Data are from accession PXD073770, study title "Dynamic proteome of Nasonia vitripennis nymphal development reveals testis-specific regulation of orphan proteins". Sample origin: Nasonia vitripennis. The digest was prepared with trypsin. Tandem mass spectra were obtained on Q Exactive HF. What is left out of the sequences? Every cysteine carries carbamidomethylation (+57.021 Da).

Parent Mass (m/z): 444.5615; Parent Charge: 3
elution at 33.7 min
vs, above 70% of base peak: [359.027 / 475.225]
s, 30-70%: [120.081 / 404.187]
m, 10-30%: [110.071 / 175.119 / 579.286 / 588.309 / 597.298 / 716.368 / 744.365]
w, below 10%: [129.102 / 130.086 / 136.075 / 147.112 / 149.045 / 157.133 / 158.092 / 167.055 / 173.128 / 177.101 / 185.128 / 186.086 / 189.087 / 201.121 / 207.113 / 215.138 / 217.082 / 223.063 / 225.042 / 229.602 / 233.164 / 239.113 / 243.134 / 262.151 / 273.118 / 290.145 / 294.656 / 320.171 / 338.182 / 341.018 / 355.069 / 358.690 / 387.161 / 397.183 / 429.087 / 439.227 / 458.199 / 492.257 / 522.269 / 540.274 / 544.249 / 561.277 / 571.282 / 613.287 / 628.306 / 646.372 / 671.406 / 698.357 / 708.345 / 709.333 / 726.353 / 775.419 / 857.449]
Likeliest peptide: SIHTTGFLANDR, probability 99%
PTMs: none
Molecular formula: C57H90N18O19
Precursor error: -0.2 ppm
Matched intensity: 64%
Neutral mass: 1330.663 Da
Order not shown by the fragments: S1-I2
Peak identities: [(175.119, "y1"), (290.145, "y2"), (404.187, "y3"), (475.225, "y4"), (588.309, "y5"), (294.656, "y5^2+"), (201.121, "b2"), (338.182, "b3"), (439.227, "b4"), (540.274, "b5"), (597.298, "b6"), (744.365, "b7"), (857.449, "b8"), (579.286, "b11^2+"), (158.092, "y1-NH3"), (273.118, "y2-NH3"), (387.161, "y3-NH3"), (458.199, "y4-NH3"), (229.602, "y4-NH3^2+"), (571.282, "y5-NH3"), (320.171, "b3-H2O"), (522.269, "b5-H2O"), (726.353, "b7-H2O"), (173.128, "a2"), (716.368, "a7"), (157.133, "int. LA-CO"), (185.128, "int. LA"), (186.086, "int. AN"), (239.113, "int. HT"), (397.183, "int. HTTG"), (110.071, "imm(H)"), (120.081, "imm(F)")]